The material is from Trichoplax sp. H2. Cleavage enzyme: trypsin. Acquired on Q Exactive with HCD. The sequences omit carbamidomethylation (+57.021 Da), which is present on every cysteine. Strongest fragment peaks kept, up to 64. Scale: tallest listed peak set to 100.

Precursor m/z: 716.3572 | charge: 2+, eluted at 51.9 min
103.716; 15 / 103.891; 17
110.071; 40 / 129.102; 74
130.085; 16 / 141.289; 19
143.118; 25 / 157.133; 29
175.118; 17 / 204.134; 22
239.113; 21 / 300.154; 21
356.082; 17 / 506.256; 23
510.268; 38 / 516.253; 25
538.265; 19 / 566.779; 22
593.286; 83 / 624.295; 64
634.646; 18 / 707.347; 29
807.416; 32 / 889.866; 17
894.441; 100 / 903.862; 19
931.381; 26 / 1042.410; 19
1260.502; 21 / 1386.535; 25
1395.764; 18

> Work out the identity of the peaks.
m/z 204.13: y2+ +GK
m/z 506.26: y6+
m/z 593.29: y7+ +S
m/z 807.42: y9+ +TI
m/z 894.44: y10+ +S
m/z 516.25: y11++ +H
m/z 566.78: y12++ +T
m/z 624.30: y13++ +D
m/z 300.15: b3+ +ALD
m/z 538.27: b5+ +TH
m/z 129.10: y1-H2O+
m/z 130.09: y1-NH3+
m/z 157.13: a2+
m/z 510.27: a5+
m/z 707.35: p-H2O++
m/z 239.11: int(TH)
m/z 110.07: H immonium

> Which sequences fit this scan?
1. ALDTHSTISTGGSGK - 99%

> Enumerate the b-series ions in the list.
b3 and b5.